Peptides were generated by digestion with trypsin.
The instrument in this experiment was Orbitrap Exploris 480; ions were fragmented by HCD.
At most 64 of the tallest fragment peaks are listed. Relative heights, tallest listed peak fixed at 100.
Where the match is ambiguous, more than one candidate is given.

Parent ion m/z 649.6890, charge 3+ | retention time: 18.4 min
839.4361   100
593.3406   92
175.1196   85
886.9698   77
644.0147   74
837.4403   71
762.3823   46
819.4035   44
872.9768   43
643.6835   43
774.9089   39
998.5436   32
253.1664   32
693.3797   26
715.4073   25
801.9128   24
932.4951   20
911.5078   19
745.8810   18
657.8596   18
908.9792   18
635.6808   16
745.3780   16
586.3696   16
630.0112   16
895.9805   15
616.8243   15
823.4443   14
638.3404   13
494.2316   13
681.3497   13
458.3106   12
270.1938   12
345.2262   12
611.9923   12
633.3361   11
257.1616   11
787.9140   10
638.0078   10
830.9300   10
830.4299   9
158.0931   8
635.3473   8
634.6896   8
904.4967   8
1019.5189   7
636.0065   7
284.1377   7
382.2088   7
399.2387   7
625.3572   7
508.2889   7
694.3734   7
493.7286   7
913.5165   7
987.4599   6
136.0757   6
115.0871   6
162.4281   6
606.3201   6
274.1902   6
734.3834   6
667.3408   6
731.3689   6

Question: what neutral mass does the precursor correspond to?
1946.045 Da, which is the difference m/z − 1.00728 multiplied by 3.

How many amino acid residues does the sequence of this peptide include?
It contains 17 residues.

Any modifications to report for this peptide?
The answer is no.

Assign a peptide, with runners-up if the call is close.
1. LREYAEGISGREQLAVR, probability 99%

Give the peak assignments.
136.0757: imm Y, 158.0931: y1-NH3+, 175.1196: y1+, 253.1664: b2-NH3+, 257.1616: y2-NH3+, 270.1938: b2+, 274.1902: y2+, 345.2262: y3+, 382.2088: b3-NH3+, 399.2387: b3+, 458.3106: y4+, 508.2889: y9++, 586.3696: y5+, 593.3406: y11++, 611.9923: y16+++, 616.8243: b11++, 633.3361: b5+, 643.6835: precursor-H2O+++, 644.0147: precursor-NH3+++, 657.8596: y12++, 681.3497: b12++, 693.3797: y13++, 715.4073: y6+, 734.3834: a6+, 745.3780: b13++, 745.8810: b13++ isotope, 762.3823: b6+, 774.9089: y14++, 801.9128: b14++, 819.4035: b7+, 830.4299: y15-H2O++, 830.9300: y15-NH3++, 837.4403: b15++, 839.4361: y15++, 886.9698: b16++, 904.4967: a8+, 908.9792: y16-NH3++, 911.5078: y8-NH3+, 932.4951: b8+, 998.5436: y9-NH3+, 1019.5189: b9+